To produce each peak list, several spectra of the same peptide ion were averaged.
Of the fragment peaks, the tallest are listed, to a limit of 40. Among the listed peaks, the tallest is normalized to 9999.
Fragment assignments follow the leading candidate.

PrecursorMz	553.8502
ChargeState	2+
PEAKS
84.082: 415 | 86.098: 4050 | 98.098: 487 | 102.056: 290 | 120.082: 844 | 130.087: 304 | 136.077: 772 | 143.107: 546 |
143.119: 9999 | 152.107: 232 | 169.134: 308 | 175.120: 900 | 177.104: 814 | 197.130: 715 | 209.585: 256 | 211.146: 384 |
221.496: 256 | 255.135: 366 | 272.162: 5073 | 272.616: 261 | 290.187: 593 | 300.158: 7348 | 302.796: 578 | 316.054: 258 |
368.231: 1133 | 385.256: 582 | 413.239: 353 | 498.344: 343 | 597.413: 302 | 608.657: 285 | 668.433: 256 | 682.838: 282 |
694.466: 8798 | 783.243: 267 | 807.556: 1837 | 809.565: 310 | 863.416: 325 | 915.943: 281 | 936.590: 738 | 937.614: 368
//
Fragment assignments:
m/z 175.120: y1 +R
m/z 385.256: y3 +PL
m/z 498.344: y4 +L
m/z 597.413: y5 +V
m/z 694.466: y6 +P
m/z 807.556: y7 +I
m/z 936.590: y8 +E
m/z 300.158: b2 +(cam)-IE
m/z 413.239: b3 +I
m/z 368.231: y3-NH3
m/z 143.119: a1
m/z 272.162: a2
m/z 169.134: int(PV-CO)
m/z 197.130: int(PV)
m/z 211.146: int(IP)
m/z 86.098: imm L/I
m/z 102.056: imm E
First choice: (cam)-IEIPVLPLR (95%)
Chemical formula: C52H91N13O13
Matched intensity: 82%
Bonds covered: 7 of 8
Organism: Escherichia coli

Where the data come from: The specimen is from Escherichia coli. The peptide ions were fragmented by HCD.